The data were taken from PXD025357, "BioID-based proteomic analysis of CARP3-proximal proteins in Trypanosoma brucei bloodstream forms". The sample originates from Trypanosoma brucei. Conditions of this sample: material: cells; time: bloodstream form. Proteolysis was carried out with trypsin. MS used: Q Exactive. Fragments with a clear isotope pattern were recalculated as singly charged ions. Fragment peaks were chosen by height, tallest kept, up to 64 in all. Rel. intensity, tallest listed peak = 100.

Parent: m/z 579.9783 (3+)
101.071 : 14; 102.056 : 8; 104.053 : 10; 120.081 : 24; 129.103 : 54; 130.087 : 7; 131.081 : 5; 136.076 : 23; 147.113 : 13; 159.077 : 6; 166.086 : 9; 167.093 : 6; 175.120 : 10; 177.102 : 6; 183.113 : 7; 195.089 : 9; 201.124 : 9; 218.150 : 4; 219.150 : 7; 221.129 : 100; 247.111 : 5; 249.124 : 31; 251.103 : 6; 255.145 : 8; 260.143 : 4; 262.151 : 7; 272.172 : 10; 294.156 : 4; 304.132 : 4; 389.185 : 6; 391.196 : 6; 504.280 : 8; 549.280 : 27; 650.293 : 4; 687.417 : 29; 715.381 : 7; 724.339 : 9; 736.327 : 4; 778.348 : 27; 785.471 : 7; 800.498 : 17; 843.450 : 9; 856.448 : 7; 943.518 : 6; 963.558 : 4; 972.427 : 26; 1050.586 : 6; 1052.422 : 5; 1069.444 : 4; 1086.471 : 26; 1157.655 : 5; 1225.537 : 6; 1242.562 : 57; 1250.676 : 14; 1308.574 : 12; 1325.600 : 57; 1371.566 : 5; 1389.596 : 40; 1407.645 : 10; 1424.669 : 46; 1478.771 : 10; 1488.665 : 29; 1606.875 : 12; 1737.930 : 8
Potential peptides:
  MKEVAESYLGK[Carbamidomethyl]QVAK (confidence 0.70)
Fragment ions:
y1	147.113
y2	218.150
y6	687.417
y7	800.498
y8	963.558
y9	1050.586
y11	1250.676
y13	1478.771
y14	1606.875
b2	260.143
b3	389.185
y1-H2O	129.103
y1-NH3	130.087
y2-NH3	201.124
prec	1737.930
imm(Q)	101.071
imm(E)	102.056
imm(M)	104.053
imm(Y)	136.076